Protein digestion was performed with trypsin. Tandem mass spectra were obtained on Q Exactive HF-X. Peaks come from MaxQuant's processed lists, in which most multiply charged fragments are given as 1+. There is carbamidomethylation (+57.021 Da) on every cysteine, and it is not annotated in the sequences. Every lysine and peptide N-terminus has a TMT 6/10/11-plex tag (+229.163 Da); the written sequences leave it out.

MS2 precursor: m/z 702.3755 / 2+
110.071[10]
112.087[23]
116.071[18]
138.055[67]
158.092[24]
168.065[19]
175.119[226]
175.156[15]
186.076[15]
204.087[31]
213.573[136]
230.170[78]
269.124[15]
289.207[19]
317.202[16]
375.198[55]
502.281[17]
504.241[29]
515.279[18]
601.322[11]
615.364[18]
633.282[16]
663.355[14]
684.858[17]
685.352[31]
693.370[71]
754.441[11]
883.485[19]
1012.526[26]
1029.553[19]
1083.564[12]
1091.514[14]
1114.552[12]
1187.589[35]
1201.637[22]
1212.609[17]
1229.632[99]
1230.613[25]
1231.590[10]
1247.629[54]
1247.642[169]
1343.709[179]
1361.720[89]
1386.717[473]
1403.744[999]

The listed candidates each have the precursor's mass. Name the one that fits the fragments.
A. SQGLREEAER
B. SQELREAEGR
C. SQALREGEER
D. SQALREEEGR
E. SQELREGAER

Final answer: A, SQGLREEAER. Matched b and y ion counts: 10 for A, 3 for B, 3 for C, 3 for D and 6 for E.

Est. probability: 99%
Fragment ions: 112.087: R-NH3 immonium | 158.092: y1-NH3 | 175.119: y1 | 230.170: whole tag | 289.207: a1 | 317.202: b1 | 375.198: y3 | 502.281: b3 | 504.241: y4 | 515.279: b7++ | 615.364: b4 | 633.282: y5 | 693.370: precursor-H2O++ | 754.441: b5-NH3 | 883.485: b6-NH3 | 1012.526: b7-NH3 | 1029.553: b7 | 1083.564: b8-NH3 | 1201.637: a9 | 1212.609: b9-NH3 | 1229.632: b9 | 1403.744: precursor